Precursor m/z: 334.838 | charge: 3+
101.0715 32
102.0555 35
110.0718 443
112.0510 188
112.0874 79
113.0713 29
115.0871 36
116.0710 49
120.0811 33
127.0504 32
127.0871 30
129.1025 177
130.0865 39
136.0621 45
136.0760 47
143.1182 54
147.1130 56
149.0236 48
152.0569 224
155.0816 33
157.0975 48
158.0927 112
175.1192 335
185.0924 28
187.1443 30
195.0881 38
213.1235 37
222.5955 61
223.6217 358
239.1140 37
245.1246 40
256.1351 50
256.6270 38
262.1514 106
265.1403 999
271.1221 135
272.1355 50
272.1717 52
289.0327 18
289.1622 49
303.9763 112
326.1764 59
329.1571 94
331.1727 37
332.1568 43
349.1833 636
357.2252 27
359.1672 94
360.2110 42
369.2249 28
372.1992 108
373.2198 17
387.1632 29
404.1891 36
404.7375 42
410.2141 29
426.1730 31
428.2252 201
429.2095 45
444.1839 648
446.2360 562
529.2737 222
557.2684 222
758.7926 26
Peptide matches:
  GDRDLPSSR - very strong, 99%
Elemental formula: C39H67N15O16
Calculated monoisotopic mass: 1001.4890 Da
Matched intensity: 52%
Bond coverage: 6 of 8
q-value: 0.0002
Protein: RNA-binding protein 15 (Rbm15, Q0VBL3)
Residues: 627-635
Measured neutral mass: 1001.492 Da
Residues whose order the peaks leave open: G1-R3
Fragment ions:
imm R-NH3	112.0874
int. PS-CO	157.0975
y1-NH3	158.0927
y1	175.1192
int. PS	185.0924
b4++	222.5955
y4++	223.6217
y2-NH3	245.1246
y2	262.1514
int. DR	272.1355
b3	329.1571
y3-H2O	331.1727
y3-NH3	332.1568
y3	349.1833
int. DRD	387.1632
b4-H2O	426.1730
y4-H2O	428.2252
y4-NH3	429.2095
b4	444.1839
y4	446.2360
a5	529.2737
b5	557.2684

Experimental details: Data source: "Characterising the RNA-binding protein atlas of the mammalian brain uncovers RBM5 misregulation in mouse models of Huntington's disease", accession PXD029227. The sample material stems from Mus musculus. Recorded for this sample: material: brain hemisphere dissociated cells; genotype: wild type (R6/2 littermate); treatment: UV cross-linked (254 nm); extract: oligo(dT) pull-down of RNA-bound peptides; method: Q Exactive HF, C18 nanoLC, DDA. Digestion of the proteins employed trypsin. Fragmentation was done with HCD.